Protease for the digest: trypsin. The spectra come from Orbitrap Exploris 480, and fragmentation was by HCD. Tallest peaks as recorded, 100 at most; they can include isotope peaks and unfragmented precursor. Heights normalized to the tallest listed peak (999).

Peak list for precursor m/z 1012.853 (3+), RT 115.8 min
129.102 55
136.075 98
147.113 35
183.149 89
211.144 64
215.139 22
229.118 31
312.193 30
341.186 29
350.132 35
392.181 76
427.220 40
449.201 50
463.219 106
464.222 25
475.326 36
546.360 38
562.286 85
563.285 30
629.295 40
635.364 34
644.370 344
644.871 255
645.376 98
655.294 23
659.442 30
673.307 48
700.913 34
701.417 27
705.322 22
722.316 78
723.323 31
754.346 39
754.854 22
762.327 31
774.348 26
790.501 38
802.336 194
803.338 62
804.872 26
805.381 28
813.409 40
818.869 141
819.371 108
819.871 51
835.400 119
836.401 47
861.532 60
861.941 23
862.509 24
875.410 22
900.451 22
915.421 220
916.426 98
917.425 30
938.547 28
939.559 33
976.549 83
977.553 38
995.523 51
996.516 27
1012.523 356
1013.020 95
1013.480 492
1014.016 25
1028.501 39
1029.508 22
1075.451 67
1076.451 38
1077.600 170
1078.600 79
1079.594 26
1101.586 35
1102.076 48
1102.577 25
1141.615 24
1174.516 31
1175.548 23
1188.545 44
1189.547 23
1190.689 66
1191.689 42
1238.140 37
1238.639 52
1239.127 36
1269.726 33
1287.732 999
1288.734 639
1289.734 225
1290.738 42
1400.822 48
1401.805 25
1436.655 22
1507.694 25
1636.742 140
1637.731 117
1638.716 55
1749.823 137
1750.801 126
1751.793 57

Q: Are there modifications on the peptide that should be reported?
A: Yes, namely carbamidomethylation on C6 and carbamidomethylation on C11.

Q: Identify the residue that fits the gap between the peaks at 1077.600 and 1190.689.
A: Measured gap 113.089 versus residue mass 113.084: a match to leucine or isoleucine (L/I).

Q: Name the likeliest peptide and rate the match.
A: LDYAVC(+57.02)LPDKC(+57.02)TAEIPLTDAMIASLKK - 99%

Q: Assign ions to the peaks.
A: y1-H2O = 129.102, immonium Y = 136.075, y1 = 147.113, int. LP-CO = 183.149, int. LP = 211.144, int. LT = 215.139, b2 = 229.118, int. PLT = 312.193, int. DYA = 350.132, b3 = 392.181, int. PLTD = 427.220, int. DYAV = 449.201, b4 = 463.219, b4 isotope = 464.222, y4 = 475.326, y5 = 546.360, b5 = 562.286, b5 isotope = 563.285, int. PLTDAM = 629.295, y12-H2O++ = 635.364, y12++ = 644.370, y12++ isotope = 644.871, y12++ 2nd isotope = 645.376, y6 = 659.442, y13++ = 700.913, y13++ isotope = 701.417, b6 = 722.316, b6 isotope = 723.323, b13++ = 754.346, b13++ isotope = 754.854, b14++ = 818.869, b14++ isotope = 819.371, b14++ 2nd isotope = 819.871, b7 = 835.400, b7 isotope = 836.401, y8 = 861.532, b15++ = 875.410, b16-NH3++ = 915.421, y9 = 976.549, y9 isotope = 977.553, y18++ = 995.523, y10 = 1077.600, y10 isotope = 1078.600, y20++ = 1101.586, y11 = 1190.689, y11 isotope = 1191.689, y22++ = 1238.140, y22++ isotope = 1238.639, y12-H2O = 1269.726, y12 = 1287.732, y12 isotope = 1288.734, y12 2nd isotope = 1289.734, y12 3rd isotope = 1290.738, y13 = 1400.822, b12 = 1436.655, b13 = 1507.694, b14 = 1636.742, b15 = 1749.823

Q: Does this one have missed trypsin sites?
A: 2; cleavage was missed after K10 and K26.

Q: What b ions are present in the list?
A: b2, b3, b4, b5, b6, b7, b12, b13, b14 and b15.

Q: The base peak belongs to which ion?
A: m/z 1287.732, ion y12, the last 12 residues (PLTDAMIASLKK), charge 1+.